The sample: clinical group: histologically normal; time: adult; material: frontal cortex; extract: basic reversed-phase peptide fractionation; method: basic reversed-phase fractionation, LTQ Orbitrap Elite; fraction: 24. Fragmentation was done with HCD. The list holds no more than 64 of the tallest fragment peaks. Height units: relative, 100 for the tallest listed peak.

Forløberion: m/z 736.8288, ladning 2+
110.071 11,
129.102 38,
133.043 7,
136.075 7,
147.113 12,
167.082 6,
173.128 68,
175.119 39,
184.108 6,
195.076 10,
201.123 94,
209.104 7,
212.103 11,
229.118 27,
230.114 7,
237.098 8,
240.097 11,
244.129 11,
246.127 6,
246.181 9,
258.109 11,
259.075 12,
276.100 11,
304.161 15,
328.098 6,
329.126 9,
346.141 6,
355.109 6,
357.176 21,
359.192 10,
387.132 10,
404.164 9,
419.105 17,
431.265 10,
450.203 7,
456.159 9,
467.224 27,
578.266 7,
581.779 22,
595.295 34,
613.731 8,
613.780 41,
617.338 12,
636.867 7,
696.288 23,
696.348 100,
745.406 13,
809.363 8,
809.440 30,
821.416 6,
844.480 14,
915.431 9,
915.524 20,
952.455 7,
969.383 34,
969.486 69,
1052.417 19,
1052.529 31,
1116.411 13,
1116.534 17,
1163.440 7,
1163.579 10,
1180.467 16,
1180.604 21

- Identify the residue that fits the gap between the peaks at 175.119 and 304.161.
  Subtraction gives 129.042, which matches the residue mass of glutamate (E) (129.043).

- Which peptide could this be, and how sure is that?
  VEQM[Oxidation]C[Carbamidomethyl]ITQYER
Confidence: 99%

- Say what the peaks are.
  * 175.119 = y1+
* 304.161 = y2+
* 467.224 = y3+
* 229.118 = b2+
* 357.176 = b3+
* 201.123 = a2+
* 133.043 = C(cam) immonium
* 136.075 = Y immonium

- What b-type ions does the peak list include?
  b2 and b3.

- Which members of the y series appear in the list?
  y1, y2 and y3.